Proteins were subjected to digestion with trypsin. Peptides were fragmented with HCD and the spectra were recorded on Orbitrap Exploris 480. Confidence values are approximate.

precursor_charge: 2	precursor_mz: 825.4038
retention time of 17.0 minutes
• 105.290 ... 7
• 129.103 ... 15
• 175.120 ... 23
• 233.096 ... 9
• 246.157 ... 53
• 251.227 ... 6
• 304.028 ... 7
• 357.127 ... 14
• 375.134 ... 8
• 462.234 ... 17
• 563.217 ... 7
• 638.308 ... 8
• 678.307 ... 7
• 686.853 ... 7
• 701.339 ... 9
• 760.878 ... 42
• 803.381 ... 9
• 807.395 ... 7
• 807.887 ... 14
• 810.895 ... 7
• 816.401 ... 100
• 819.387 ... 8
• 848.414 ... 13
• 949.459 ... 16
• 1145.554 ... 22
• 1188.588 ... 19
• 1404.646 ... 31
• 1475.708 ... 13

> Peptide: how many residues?
Peptide length = 15 residues.

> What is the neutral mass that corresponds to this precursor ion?
1648.793 Da. Working: subtract the proton mass 1.00728 from the m/z, then multiply by 2.

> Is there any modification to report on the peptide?
No, none to report.

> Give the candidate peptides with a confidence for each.
EMNIGRTGLSESEAR
Estimated probability: 99%

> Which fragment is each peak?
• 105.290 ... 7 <?>
• 129.103 ... 15 <?>
• 175.120 ... 23 <y(1)>
• 233.096 ... 9 <a(2)>
• 246.157 ... 53 <y(2)>
• 251.227 ... 6 <?>
• 304.028 ... 7 <?>
• 357.127 ... 14 <b(3)-H2O>
• 375.134 ... 8 <b(3)>
• 462.234 ... 17 <y(4)>
• 563.217 ... 7 <?>
• 638.308 ... 8 <b(12)++>
• 678.307 ... 7 <y(6)>
• 686.853 ... 7 <y(13)-NH3++>
• 701.339 ... 9 <b(6)>
• 760.878 ... 42 <y(14)++>
• 803.381 ... 9 <?>
• 807.395 ... 7 <?>
• 807.887 ... 14 <?>
• 810.895 ... 7 <?>
• 816.401 ... 100 <parent-H2O++>
• 819.387 ... 8 <?>
• 848.414 ... 13 <y(8)>
• 949.459 ... 16 <y(9)>
• 1145.554 ... 22 <y(11)-NH3>
• 1188.588 ... 19 <b(11)>
• 1404.646 ... 31 <b(13)>
• 1475.708 ... 13 <b(14)>

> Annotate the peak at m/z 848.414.
The m/z 848.414 peak is y(8), meaning the last 8 residues (GLSESEAR), charge 1+.

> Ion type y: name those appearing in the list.
y1, y2, y4, y6, y8, y9 and y14.